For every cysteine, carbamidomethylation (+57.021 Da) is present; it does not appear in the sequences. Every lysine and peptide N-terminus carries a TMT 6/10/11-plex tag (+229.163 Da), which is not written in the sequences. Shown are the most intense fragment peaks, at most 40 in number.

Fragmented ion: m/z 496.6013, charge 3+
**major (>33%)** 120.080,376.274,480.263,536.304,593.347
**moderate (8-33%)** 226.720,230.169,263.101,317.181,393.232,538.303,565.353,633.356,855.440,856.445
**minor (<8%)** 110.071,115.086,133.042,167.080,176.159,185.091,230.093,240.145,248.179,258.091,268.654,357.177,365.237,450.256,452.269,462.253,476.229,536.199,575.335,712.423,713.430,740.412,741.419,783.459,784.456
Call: YSLFDPCK, probability 99%
Calculated mass: 1486.7896 Da | Matched intensity: 85% | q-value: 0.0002 | Observed mass: 1486.782 Da | Residues whose order the peaks leave open: none
Fragment ions: 120.080 immonium F, 536.304 y2+, 480.263 b2+, 376.274 y1+, 593.347 b3+, 230.169 intact tag, 633.356 y3+, 317.181 y3++, 393.232 b1+, 565.353 a3+, 855.440 b5+, 263.101 internal FD, 740.412 b4+, 452.269 a2+, 365.237 a1+, 575.335 b3-H2O+, 462.253 b2-H2O+, 230.093 internal PC-CO, 133.042 immonium C(cam), 258.091 internal PC, 712.423 a4+, 268.654 y2++

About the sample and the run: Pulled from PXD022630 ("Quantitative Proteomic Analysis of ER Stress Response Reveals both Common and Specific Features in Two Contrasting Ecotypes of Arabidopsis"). Sample source (organism): Arabidopsis thaliana. Experimental condition: material: whole seedlings. Cleaved with trypsin. Measured on Q Exactive (HCD).